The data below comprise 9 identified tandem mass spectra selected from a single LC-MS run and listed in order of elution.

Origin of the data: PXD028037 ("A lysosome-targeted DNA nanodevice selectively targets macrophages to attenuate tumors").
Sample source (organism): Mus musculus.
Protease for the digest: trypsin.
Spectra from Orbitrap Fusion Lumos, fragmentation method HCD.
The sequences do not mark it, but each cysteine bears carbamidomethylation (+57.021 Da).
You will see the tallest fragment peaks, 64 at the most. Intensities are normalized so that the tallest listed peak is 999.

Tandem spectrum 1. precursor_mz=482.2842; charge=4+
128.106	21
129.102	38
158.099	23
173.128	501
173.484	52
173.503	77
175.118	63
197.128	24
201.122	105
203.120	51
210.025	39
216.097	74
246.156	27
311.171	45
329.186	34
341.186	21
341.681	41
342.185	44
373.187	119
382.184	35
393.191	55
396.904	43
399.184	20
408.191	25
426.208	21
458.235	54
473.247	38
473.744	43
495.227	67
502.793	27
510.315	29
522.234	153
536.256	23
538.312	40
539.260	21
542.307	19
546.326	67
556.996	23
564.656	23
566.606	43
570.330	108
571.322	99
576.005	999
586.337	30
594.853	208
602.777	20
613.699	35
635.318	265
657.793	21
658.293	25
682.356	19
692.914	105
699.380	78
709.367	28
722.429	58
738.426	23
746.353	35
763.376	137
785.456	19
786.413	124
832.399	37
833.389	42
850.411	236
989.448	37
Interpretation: SIGQRPVPGVGRPKPQPR
Match confidence: fairly high
Chemical formula: C84H144N30O22 | Precursor mass error: +0.3 ppm | Share of listed intensity explained: 46% | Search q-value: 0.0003 | Order not shown by the fragments: Q4-R5, P6-V7, G9-R12, P13-P17
Peak labels: [(576.005, "y16^3"), (173.128, "a2"), (594.853, "y11^2"), (201.122, "b2"), (692.914, "y13^2"), (546.326, "y10^2"), (175.118, "y1"), (722.429, "y6"), (311.171, "int. PGVG"), (396.904, "y11^3"), (613.699, "y17^3"), (586.337, "y11-NH3^2"), (197.128, "int. PV"), (556.996, "y15^3"), (738.426, "b7"), (542.307, "b5")]
Looks chimeric with: ISQLEM(+15.99)AR (2+), giving y2 246.156, y3 393.191, y4 522.234, y5 635.318, y6 763.376, y7 850.411

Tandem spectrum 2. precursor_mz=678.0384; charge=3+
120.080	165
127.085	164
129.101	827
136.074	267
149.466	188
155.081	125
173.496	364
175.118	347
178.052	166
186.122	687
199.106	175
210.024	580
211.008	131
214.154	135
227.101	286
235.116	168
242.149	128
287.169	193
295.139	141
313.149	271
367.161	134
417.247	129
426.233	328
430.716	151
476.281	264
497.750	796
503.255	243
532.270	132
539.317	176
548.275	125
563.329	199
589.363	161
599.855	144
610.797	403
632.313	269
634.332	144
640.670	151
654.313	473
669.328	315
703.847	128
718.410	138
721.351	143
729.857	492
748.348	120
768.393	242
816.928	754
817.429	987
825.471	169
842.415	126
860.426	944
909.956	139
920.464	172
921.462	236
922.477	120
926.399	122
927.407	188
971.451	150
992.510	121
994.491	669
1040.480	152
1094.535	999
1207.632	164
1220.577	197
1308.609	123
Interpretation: LTGKPSQILPHPELCSVR
Match confidence: fairly high
Chemical formula: C89H150N26O26S | Precursor mass error: -0.1 ppm | Share of listed intensity explained: 34% | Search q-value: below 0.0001 | Order not shown by the fragments: L1-K4, S6-I8, P10-H11, P12-E13, L14-V17
Peak labels: [(1094.535, "y9"), (817.429, "y14^2 M+1"), (860.426, "y7"), (816.928, "y14^2"), (175.118, "y1"), (426.233, "int. PSQI"), (313.149, "int. PSQ"), (768.393, "y13^2"), (287.169, "int. TGK"), (539.317, "int. PSQIL"), (825.471, "b8"), (1207.632, "y10"), (430.716, "y7^2"), (634.332, "y5"), (295.139, "int. PSQ-H2O"), (842.415, "y7-H2O")]
Looks chimeric with: VNDEHPAYLASDEITTVR (3+), giving y4 476.281, y5 589.363, y6 718.410, y8 920.464, b8 926.399

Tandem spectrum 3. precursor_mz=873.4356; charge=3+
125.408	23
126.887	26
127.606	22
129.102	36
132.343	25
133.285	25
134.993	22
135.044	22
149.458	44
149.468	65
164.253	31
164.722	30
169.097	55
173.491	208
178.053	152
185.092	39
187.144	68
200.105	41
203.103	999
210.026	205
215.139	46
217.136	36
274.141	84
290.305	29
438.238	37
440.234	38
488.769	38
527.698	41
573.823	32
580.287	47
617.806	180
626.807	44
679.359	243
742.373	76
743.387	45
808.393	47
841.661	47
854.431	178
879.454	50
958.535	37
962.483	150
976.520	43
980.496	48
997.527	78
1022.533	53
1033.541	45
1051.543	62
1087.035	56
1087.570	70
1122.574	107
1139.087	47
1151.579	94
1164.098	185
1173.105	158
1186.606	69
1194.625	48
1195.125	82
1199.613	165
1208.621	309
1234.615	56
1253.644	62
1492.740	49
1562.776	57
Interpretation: TLTLCHQPEATLPARPQEEATAPS
Match confidence: fairly high
Chemical formula: C111H180N32O39S | Precursor mass error: +1.7 ppm | Share of listed intensity explained: 57% | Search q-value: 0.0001 | Order not shown by the fragments: T1-L2, T3-Q7, P8-A10, P13-E18, P23-S24
Peak labels: [(203.103, "y2"), (1208.621, "b22^2"), (679.359, "int. PARPQE"), (1164.098, "b21-H2O^2"), (617.806, "b11-H2O^2"), (854.431, "b7"), (1199.613, "b22-H2O^2"), (1173.105, "b21^2"), (1122.574, "b20^2"), (1151.579, "b10"), (274.141, "y3"), (187.144, "a2"), (1253.644, "y12"), (1087.035, "b19^2"), (1234.615, "b11-H2O"), (169.097, "int. PA"), (1022.533, "b18^2"), (215.139, "b2"), (626.807, "b11^2"), (185.092, "y2-H2O")]

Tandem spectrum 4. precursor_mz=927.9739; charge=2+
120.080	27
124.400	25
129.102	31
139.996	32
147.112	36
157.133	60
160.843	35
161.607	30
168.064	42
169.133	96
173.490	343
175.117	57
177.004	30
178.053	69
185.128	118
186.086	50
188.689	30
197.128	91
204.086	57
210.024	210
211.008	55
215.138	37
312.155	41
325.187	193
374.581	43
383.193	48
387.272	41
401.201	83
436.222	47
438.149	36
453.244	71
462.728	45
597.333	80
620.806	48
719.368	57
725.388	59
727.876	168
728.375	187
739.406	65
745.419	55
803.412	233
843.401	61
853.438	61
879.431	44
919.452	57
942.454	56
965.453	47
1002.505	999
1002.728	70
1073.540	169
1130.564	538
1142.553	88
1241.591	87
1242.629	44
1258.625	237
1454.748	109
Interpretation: ALTDPVQGAPCSAEALVR
Match confidence: high
Chemical formula: C78H131N23O27S | Precursor mass error: +1.5 ppm | Share of listed intensity explained: 67% | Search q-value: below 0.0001 | Order not shown by the fragments: A1-L2, T3-D4, P5-V6, P10-C11, S12-A15, L16-V17
Peak labels: [(1002.505, "y9"), (1130.564, "y11"), (1258.625, "y12"), (325.187, "int. PVQ"), (728.375, "y14^2 M+1"), (1073.540, "y10"), (727.876, "y14^2"), (185.128, "b2"), (1454.748, "y14"), (169.133, "int. PV-CO"), (197.128, "int. PV"), (1241.591, "y12-NH3"), (401.201, "b4"), (597.333, "b6"), (453.244, "int. PVQGA"), (853.438, "b9"), (157.133, "a2"), (725.388, "b7"), (919.452, "p-NH3^2"), (719.368, "y14-NH3^2"), (175.117, "y1"), (745.419, "y7"), (186.086, "int. QG"), (383.193, "b4-H2O"), (620.806, "y12-H2O^2"), (312.155, "int. DPV"), (387.272, "y3"), (215.138, "int. LT")]

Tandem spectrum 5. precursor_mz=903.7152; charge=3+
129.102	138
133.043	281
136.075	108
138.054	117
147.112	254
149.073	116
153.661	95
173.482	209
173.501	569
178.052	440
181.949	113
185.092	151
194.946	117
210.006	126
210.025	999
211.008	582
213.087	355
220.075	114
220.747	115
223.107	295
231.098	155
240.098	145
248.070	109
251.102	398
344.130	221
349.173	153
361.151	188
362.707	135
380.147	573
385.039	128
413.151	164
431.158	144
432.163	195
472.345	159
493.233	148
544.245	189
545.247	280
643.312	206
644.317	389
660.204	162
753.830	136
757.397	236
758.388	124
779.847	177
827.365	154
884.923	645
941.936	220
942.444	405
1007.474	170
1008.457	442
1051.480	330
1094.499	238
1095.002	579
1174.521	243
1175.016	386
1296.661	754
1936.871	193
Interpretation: ETMCSSMNPIMAQCFDKSELSDK
Match confidence: fairly high
Chemical formula: C109H177N29O41S5 | Precursor mass error: -0.8 ppm | Share of listed intensity explained: 33% | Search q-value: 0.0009 | Order not shown by the fragments: E1-T2, P9-I10, M11-L20, S21-D22
Peak labels: [(884.923, "y15^2"), (1095.002, "y19^2 M+1"), (942.444, "y16^2 M+1"), (1175.016, "y20^2 M+1"), (213.087, "b2-H2O"), (1051.480, "y9-NH3"), (133.043, "immonium C(cam)"), (147.112, "y1"), (1174.521, "y20^2"), (1094.499, "y19^2"), (344.130, "b3-H2O"), (941.936, "y16^2"), (779.847, "y13^2"), (1007.474, "y17^2"), (231.098, "b2"), (349.173, "y3"), (129.102, "y1-H2O")]

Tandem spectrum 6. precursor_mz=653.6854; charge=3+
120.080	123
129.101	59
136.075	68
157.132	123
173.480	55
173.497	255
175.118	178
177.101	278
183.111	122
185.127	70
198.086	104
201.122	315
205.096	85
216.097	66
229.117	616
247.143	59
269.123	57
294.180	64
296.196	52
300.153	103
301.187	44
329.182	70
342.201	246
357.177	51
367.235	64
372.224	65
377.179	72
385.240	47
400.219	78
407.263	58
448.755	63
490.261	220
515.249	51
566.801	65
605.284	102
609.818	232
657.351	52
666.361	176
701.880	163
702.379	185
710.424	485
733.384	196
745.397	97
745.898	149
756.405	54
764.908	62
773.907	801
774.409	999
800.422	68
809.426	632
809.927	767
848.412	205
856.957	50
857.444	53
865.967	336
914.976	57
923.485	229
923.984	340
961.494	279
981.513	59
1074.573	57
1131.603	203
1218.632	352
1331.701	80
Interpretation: IDLAGSALSGILDKDLSDR
Match confidence: high
Chemical formula: C83H143N23O31 | Precursor mass error: +1.2 ppm | Share of listed intensity explained: 78% | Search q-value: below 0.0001 | Order not shown by the fragments: S17-D18
Peak labels: [(774.409, "y15^2 M+1"), (773.907, "y15^2"), (809.927, "y16^2 M+1"), (809.426, "y16^2"), (229.117, "b2"), (1218.632, "y11"), (923.984, "y18^2 M+1"), (865.967, "y17^2"), (201.122, "a2"), (961.494, "y8"), (342.201, "b3"), (609.818, "y11^2"), (923.485, "y18^2"), (490.261, "y4"), (848.412, "y7"), (1131.603, "y10"), (733.384, "y6"), (702.379, "y13^2 M+1"), (175.118, "y1"), (666.361, "y12^2"), (701.880, "y13^2"), (745.898, "y14^2 M+1"), (157.132, "int. LA-CO"), (198.086, "int. AGS-H2O"), (300.153, "int. DLA"), (605.284, "y5"), (745.397, "y14^2"), (377.179, "y3"), (185.127, "int. LA"), (329.182, "int. LAGS"), (800.422, "y16-H2O^2"), (216.097, "int. AGS"), (764.908, "y15-H2O^2"), (914.976, "y18-NH3^2"), (1074.573, "y9"), (657.351, "y12-H2O^2"), (357.177, "int. DLAG"), (856.957, "y17-H2O^2")]

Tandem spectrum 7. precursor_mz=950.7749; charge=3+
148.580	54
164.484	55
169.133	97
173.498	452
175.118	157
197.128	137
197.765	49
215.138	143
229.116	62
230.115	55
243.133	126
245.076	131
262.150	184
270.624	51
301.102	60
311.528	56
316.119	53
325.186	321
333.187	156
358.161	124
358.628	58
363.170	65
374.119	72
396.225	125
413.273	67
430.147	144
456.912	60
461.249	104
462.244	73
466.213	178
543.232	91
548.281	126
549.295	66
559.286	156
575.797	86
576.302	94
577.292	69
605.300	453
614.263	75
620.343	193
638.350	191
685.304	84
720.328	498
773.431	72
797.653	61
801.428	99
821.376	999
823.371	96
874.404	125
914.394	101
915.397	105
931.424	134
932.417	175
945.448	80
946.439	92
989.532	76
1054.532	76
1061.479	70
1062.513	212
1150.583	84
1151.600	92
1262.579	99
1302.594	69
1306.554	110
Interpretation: ELPVQAYWEADLEDELQTDGSQASR
Match confidence: high
Chemical formula: C122H184N32O47 | Precursor mass error: +1.3 ppm | Share of listed intensity explained: 65% | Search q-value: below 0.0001 | Order not shown by the fragments: E1-L2, P3-A6, E9-D11, L12-E15, L16-Q17
Peak labels: [(821.376, "y8"), (720.328, "y7"), (605.300, "y6"), (325.186, "int. PVQ"), (1062.513, "y10"), (620.343, "b6-H2O"), (638.350, "b6"), (262.150, "y2"), (466.213, "y9-H2O^2"), (932.417, "y17^2"), (175.118, "y1"), (559.286, "int. PVQAY"), (333.187, "y3"), (215.138, "a2"), (197.128, "int. PV"), (931.424, "y9-H2O"), (245.076, "int. ED"), (243.133, "b2"), (548.281, "y5"), (396.225, "int. PVQA"), (358.161, "int. DLE"), (461.249, "y4"), (801.428, "b7"), (169.133, "int. PV-CO"), (823.371, "y15-H2O^2"), (374.119, "int. EDE"), (1302.594, "b11"), (549.295, "b5-H2O"), (229.116, "int. DL"), (230.115, "int. QT")]

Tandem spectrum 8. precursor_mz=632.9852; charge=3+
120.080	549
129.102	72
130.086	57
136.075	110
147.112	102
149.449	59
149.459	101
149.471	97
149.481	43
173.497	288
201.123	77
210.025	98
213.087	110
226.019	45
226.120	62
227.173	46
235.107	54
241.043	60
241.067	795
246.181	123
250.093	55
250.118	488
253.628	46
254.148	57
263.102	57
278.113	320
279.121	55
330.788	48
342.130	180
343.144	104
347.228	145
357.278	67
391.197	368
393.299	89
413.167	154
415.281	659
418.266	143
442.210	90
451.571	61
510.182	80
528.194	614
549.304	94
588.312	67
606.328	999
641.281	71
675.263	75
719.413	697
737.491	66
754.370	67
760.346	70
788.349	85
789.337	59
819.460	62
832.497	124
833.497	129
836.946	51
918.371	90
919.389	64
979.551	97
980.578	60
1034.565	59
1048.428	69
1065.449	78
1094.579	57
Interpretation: NYIPDEADFLLGMATVK
Match confidence: high
Chemical formula: C86H133N19O27S | Precursor mass error: -0.1 ppm | Share of listed intensity explained: 63% | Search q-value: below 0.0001 | Order not shown by the fragments: N1-Y2, P4-A7
Peak labels: [(606.328, "y6"), (719.413, "y7"), (528.194, "int. PDEAD"), (120.080, "immonium F"), (250.118, "a2"), (391.197, "b3"), (278.113, "b2"), (342.130, "int. PDE"), (413.167, "int. PDEA"), (347.228, "y3"), (418.266, "y4"), (833.497, "y8 M+1"), (832.497, "y8"), (246.181, "y2"), (136.075, "immonium Y"), (213.087, "int. PD"), (147.112, "y1"), (979.551, "y9"), (549.304, "y5"), (918.371, "b8"), (1065.449, "b9"), (201.123, "y4-NH3^2"), (675.263, "int. PDEADF"), (129.102, "y1-H2O"), (1048.428, "b9-NH3"), (588.312, "y6-H2O"), (130.086, "y1-NH3"), (1094.579, "y10"), (263.102, "int. DF"), (235.107, "int. DF-CO"), (227.173, "int. LL")]

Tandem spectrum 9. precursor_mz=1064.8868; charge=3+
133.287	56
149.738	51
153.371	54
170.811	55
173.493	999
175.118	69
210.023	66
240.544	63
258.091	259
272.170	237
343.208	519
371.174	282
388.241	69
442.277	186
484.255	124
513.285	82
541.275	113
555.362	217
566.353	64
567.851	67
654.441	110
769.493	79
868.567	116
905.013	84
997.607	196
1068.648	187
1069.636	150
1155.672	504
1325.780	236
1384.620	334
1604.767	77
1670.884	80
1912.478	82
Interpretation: VAAGAETSGPEDAEVPCLLGISAETLVLVAPR
Match confidence: fairly high
Chemical formula: C138H230N36O48S | Precursor mass error: +0.1 ppm | Share of listed intensity explained: 62% | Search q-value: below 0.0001 | Order not shown by the fragments: V1-V15, P16-L19, G20-I21, T25-L26
Peak labels: [(343.208, "y3"), (1155.672, "y11"), (1384.620, "b15"), (371.174, "int. PCL"), (258.091, "int. PC"), (272.170, "y2"), (1325.780, "y13"), (555.362, "y5"), (997.607, "y9"), (1068.648, "y10"), (442.277, "y4"), (484.255, "int. PCLL"), (868.567, "y8"), (654.441, "y6"), (905.013, "y17^2"), (175.118, "y1")]